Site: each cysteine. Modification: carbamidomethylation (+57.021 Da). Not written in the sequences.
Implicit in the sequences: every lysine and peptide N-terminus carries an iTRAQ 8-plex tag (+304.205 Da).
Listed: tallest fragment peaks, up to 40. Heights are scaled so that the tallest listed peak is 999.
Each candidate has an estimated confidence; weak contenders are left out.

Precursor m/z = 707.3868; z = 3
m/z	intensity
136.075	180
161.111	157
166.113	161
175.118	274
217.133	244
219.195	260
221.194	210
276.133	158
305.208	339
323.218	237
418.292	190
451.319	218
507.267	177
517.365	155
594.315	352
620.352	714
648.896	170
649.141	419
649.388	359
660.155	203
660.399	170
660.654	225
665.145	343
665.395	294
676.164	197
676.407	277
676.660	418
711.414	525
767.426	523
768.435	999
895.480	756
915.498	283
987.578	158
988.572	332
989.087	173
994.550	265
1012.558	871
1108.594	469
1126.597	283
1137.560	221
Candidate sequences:
#1 DSLFQVNPFGPGSPVVR (0.99)
PTMs: only the fixed ones | Precursor error: +0.8 ppm | Matched intensity: 49% | Backbone bonds with an ion: 10 of 16 | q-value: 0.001 | Protein match: Uncharacterized protein (PTTT1_LOCUS22707, A0A8J9S681) | Precursor neutral mass: 2119.139 Da | Residues whose order the peaks leave open: D1-S2, P11-V16
Peak labels:
768.435: y8
1012.558: y10
895.480: b5
620.352: b3
711.414: y7
767.426: b4
1108.594: b7
1126.597: y11
915.498: y9
175.118: y1
994.550: b6
507.267: b2
276.133: internal-FQ

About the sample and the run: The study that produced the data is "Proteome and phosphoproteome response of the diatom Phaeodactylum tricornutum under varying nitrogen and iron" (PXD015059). Organism(s): Phaeodactylum tricornutum. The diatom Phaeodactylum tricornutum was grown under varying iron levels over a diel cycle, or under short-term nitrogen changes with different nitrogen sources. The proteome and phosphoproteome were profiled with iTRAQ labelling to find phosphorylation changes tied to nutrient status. Recorded for this sample: material: cells. The digest was prepared with trypsin. The mass spectrometer was LTQ Orbitrap Velos.